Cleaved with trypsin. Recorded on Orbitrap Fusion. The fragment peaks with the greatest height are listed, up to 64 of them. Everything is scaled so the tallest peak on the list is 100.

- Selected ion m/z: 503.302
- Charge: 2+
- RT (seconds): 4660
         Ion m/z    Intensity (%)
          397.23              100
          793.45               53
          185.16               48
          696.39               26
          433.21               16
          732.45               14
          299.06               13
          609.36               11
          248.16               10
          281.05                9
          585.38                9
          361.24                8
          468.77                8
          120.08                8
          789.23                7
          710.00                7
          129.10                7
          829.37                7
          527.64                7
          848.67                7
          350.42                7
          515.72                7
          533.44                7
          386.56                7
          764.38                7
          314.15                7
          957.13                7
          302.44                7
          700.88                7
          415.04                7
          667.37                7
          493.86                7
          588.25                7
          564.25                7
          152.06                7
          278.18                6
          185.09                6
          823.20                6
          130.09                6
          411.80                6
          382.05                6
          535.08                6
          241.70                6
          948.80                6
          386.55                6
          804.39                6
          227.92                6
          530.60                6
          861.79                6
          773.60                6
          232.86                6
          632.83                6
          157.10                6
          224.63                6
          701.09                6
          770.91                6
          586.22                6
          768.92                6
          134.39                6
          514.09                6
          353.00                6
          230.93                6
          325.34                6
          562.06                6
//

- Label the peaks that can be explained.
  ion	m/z
y7²⁺	397.23
y7	793.45
a2	185.16
y6	696.39
internal PSFT	433.21
y5	609.36
y2	248.16
y3	361.24
imm F	120.08
y1-H2O	129.10
internal PS	185.09
y1-NH3	130.09
internal PS-CO	157.10

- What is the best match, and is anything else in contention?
  LVPSFTITK
Estimated confidence: almost certain
Also possible: none close